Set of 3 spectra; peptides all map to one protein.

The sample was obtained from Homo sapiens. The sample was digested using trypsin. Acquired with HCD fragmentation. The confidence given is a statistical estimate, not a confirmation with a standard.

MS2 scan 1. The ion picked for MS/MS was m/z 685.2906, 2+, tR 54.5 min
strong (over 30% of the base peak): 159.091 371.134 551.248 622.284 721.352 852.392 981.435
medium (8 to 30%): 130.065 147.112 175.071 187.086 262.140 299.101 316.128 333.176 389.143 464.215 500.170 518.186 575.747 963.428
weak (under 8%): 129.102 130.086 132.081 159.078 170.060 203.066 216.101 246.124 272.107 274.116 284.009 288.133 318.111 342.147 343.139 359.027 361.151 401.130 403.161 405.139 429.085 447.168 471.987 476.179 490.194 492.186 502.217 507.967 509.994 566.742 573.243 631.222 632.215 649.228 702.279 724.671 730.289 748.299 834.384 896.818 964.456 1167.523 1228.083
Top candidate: DSWEMVASMADK, probability 0.99
Peaks accounted for:
* 159.091 = W immonium
* 852.392 = y8
* 622.284 = y6
* 981.435 = y9
* 721.352 = y7
* 371.134 = b3-H2O
* 551.248 = y5
* 316.128 = internal-WE
* 518.186 = b4
* 575.747 = y10-NH3 2+
* 333.176 = y3
* 262.140 = y2
* 389.143 = b3
* 464.215 = y4
* 500.170 = b4-H2O
* 963.428 = y9-H2O
* 175.071 = a2
* 147.112 = y1
* 1167.523 = y10
* 274.116 = internal-SW
* 649.228 = b5
* 361.151 = a3
* 288.133 = internal-WE-CO
* 159.078 = internal-AS
* 203.066 = b2
* 730.289 = b6-H2O
* 130.086 = y1-NH3
* 834.384 = y8-H2O
* 490.194 = a4
* 129.102 = y1-H2O
* 631.222 = b5-H2O
* 403.161 = internal-SWE
* 318.111 = internal-MAD
* 748.299 = b6
* 447.168 = internal-WEM
* 246.124 = internal-SW-CO

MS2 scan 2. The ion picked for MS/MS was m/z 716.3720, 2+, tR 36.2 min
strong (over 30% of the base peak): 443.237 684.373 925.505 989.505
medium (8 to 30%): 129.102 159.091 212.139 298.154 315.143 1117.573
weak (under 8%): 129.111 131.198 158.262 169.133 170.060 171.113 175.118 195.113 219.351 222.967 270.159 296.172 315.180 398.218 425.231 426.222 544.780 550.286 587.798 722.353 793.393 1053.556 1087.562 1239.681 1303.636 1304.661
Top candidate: KWQPVAPM[Oxidation]TTTR, probability 0.99
Peaks accounted for:
* 989.505 = y9
* 925.505 = y9-CH4SO
* 443.237 = b3
* 684.373 = p-CH4SO 2+
* 298.154 = b2-NH3
* 1117.573 = y10
* 159.091 = W immonium
* 315.143 = internal-WQ
* 722.353 = y6
* 425.231 = b3-H2O
* 1303.636 = y11
* 793.393 = y7
* 315.180 = b2
* 550.286 = y10-H2O 2+
* 171.113 = internal-VA
* 175.118 = y1
* 129.111 = R immonium

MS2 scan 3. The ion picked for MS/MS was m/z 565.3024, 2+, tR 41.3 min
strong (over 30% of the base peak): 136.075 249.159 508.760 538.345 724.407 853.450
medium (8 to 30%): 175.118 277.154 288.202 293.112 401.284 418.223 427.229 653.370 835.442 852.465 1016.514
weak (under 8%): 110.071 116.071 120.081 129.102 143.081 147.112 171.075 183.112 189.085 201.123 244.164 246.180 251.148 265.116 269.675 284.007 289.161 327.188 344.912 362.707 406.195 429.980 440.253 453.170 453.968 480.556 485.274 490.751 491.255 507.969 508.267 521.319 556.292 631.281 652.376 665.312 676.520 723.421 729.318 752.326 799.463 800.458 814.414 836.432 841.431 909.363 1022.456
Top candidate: LYEAN[Deamidated]HLIR, probability 0.99
Peaks accounted for:
* 853.450 = y7
* 249.159 = a2
* 136.075 = Y immonium
* 538.345 = y4
* 724.407 = y6
* 508.760 = y8 2+
* 1016.514 = y8
* 277.154 = b2
* 175.118 = y1
* 653.370 = y5
* 418.223 = y7-H2O 2+
* 427.229 = y7 2+
* 401.284 = y3
* 288.202 = y2
* 293.112 = internal-YE
* 835.442 = y7-H2O
* 406.195 = b3
* 265.116 = internal-YE-CO
* 362.707 = y6 2+
* 110.071 = H immonium
* 269.675 = y4 2+
* 729.318 = b6
* 556.292 = p-H2O 2+
* 453.170 = internal-EAN[Deamidated]H
* 521.319 = y4-NH3
* 251.148 = internal-HL
* 327.188 = y5 2+

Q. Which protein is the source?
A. Kelch-like protein 28 (KLHL28, Q9NXS3).

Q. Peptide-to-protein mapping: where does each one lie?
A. LYEANHLIR (237-245), KWQPVAPMTTTR (412-423), DSWEMVASMADK (457-468).

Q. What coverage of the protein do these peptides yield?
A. The peptides include 33 of the 571 residues of the protein (6%).